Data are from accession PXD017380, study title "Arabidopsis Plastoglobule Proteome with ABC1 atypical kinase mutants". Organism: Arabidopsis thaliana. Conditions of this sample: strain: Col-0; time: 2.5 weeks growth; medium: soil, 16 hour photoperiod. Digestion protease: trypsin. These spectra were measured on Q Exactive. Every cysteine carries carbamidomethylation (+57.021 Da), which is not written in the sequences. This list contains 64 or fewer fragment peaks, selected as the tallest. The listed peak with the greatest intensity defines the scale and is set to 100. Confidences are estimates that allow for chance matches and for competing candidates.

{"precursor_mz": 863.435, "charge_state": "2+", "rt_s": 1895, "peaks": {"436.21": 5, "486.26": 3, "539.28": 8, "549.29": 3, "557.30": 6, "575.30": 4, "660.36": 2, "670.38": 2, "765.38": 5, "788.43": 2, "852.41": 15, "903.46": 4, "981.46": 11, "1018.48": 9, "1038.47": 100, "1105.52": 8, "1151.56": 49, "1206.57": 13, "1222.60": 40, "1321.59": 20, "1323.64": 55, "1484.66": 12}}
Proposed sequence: TSTLTAIGESSEISSSR
Confidence: near certain, 99%
Runners-up: none
PTMs: none
Calculated monoisotopic mass: 1724.8428 Da
Matched intensity: 79%
Cleavages seen: 9 of 16
Measured neutral mass: 1724.855 Da
Order taken from the database: T1-L4, S11-E12, S14-R17
Peak assignments: 1038.47 = y10; 1323.64 = y13; 1151.56 = y11; 1222.60 = y12; 852.41 = y8; 981.46 = y9; 557.30 = b6-H2O; 765.38 = y7; 436.21 = y4; 575.30 = b6; 549.29 = y5; 486.26 = b5-H2O; 670.38 = b7-H2O